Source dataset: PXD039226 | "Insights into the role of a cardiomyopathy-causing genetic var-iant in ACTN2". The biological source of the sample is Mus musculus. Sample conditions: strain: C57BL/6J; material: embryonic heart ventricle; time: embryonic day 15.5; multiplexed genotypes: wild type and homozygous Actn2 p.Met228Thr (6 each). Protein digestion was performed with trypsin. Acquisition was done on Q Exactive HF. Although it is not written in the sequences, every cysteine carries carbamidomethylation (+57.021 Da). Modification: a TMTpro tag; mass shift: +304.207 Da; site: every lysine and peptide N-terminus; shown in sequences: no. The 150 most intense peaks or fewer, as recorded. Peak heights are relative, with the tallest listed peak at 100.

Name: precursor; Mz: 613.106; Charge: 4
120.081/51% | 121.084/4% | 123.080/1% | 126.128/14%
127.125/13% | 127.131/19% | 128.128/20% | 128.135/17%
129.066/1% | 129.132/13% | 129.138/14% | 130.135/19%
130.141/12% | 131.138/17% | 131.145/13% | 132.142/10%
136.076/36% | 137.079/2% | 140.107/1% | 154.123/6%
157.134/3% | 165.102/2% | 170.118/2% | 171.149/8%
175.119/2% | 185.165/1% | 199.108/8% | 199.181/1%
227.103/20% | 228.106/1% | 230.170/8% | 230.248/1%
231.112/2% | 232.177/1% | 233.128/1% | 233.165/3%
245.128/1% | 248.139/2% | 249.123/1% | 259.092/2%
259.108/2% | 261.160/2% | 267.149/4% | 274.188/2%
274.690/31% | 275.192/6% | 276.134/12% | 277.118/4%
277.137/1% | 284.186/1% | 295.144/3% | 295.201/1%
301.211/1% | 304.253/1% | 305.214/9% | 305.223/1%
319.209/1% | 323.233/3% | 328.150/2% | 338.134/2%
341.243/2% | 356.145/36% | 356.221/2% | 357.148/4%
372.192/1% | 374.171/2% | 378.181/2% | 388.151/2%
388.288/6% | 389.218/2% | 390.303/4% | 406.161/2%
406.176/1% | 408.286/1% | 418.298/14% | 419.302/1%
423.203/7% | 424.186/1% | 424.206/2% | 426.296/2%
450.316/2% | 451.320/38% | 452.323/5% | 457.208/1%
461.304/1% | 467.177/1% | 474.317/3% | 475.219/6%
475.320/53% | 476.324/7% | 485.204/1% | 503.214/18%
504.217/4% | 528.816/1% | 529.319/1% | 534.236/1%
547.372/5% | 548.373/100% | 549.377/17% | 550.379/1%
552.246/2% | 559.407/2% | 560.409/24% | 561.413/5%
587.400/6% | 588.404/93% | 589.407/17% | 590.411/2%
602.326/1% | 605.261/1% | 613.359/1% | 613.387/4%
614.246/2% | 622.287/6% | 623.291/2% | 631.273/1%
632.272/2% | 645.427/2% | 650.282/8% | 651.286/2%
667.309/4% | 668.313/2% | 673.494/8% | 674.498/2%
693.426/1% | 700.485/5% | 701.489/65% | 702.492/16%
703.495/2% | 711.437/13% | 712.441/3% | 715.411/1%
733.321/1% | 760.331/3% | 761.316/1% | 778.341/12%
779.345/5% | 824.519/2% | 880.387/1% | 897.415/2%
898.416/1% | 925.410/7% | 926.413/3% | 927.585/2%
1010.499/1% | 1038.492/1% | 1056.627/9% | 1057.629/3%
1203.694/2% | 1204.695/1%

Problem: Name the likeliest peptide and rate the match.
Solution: LGLIPEEFFQFLYPK
Confidence in the match: 99%

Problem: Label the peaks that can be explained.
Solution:
y1	451.32
y2	548.37
y2++	274.69
y3	711.44
y3++	356.22
y4	824.52
b1	418.30
b2	475.32
b3	588.40
b4	701.49
b6	927.59
b7	1056.63
b8	1203.69
y3-H2O	693.43
a1	390.30
a3	560.41
a4	673.49
internal PE-CO	199.11
internal PE	227.10
internal FL-CO	233.17
internal FQ-CO	248.14
internal EF-CO	249.12
internal EE	259.09
internal EF-H2O	259.11
internal FL	261.16
internal FF-CO	267.15
internal FQ	276.13
internal EF	277.12
internal FF	295.14
internal PEE-H2O	338.13
internal PEE	356.15
internal EEF-H2O	388.15
internal QFL	389.22
internal EEF	406.16
internal EFF-H2O	406.18
internal FFQ	423.20
internal EFF	424.19
internal PEEF	503.21
internal EFFQ	552.25
internal PEEFF	650.28
internal PEEFFQ	778.34
immonium F	120.08
immonium Y	136.08
cleaved tag	305.21
reporter	126.13
reporter	127.13
reporter	127.13
reporter	128.13
reporter	128.14
reporter	129.13
reporter	129.14
reporter	130.14
reporter	130.14
reporter	131.14
reporter	131.15
reporter	132.14
immonium F isotope	121.08
immonium Y isotope	137.08
internal PE isotope	228.11
y2++ isotope	275.19
internal FQ isotope	277.14
internal PEE isotope	357.15
b1 isotope	419.30
internal FFQ isotope	424.21
y1 isotope	452.32
b2 isotope	476.32
internal PEEF isotope	504.22
y2 isotope	549.38
y2 2nd isotope	550.38
a3 isotope	561.41
b3 isotope	589.41
b3 2nd isotope	590.41
internal PEEFF isotope	651.29
a4 isotope	674.50
b4 isotope	702.49
b4 2nd isotope	703.50
y3 isotope	712.44
internal PEEFFQ isotope	779.35
b7 isotope	1057.63
b8 isotope	1204.70

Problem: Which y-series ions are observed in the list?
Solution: y1, y2, y3 and y4.

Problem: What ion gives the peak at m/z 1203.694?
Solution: The ion b8 gives the peak at m/z 1203.694; it corresponds to the first 8 residues (LGLIPEEF), charge 1+.

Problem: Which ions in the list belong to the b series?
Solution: b1, b2, b3, b4, b6, b7 and b8.

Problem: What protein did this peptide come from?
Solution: ATP synthase peripheral stalk subunit b, mitochondrial (Atp5pb, Q9CQQ7), residues 56 to 70.